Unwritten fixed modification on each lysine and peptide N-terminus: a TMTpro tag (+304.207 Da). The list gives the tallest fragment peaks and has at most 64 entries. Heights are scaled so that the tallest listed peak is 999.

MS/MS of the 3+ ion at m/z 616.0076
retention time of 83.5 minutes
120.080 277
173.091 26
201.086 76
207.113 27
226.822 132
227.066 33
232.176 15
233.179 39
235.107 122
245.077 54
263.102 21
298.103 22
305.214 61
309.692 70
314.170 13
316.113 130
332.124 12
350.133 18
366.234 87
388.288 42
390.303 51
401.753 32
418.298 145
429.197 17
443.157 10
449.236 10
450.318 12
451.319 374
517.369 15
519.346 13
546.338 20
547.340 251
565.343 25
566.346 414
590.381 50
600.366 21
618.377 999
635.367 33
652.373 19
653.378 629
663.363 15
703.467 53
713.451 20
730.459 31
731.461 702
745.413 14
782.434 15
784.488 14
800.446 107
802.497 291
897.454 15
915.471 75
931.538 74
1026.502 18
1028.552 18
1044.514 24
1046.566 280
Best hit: IEALAEDFSDK
Match confidence: 0.99
PTMs: only the fixed ones; Chemical formula: C70[13C]14H134N14[15N]4O27; Theoretical neutral mass: 1845.0017 Da; Intensity explained: 91%; Bonds covered: 10 of 10; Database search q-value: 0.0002; Stretches of unproven order: none
Interpreted peaks:
- 618.377: b3
- 731.461: b4
- 653.378: y3
- 566.346: y2
- 451.319: y1
- 802.497: b5
- 1046.566: b7
- 120.080: immonium F
- 547.340: b2
- 418.298: b1
- 316.113: AED internal
- 235.107: FS internal
- 800.446: y4
- 201.086: EA internal
- 915.471: y5
- 931.538: b6
- 305.214: cleaved tag
- 245.077: ED internal
- 703.467: a4
- 390.303: a1
- 590.381: a3
- 635.367: y3-H2O
- 227.066: ED-H2O internal
- 207.113: FS-CO internal
- 173.091: EA-CO internal
- 1044.514: y6
- 298.103: AED-H2O internal
- 600.366: b3-H2O
- 263.102: DF internal
- 713.451: b4-H2O
- 1028.552: b7-H2O
- 1026.502: y6-H2O
- 350.133: DFS internal
- 429.197: LAED internal
- 782.434: y4-H2O
- 897.454: y5-H2O
- 784.488: b5-H2O
- 314.170: EAL internal
- 519.346: a2
- 332.124: DFS-H2O internal
- 449.236: y5-H2O(2+)

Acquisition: Proteins were proteolysed with trypsin. Instrument for these spectra: Orbitrap Fusion Lumos.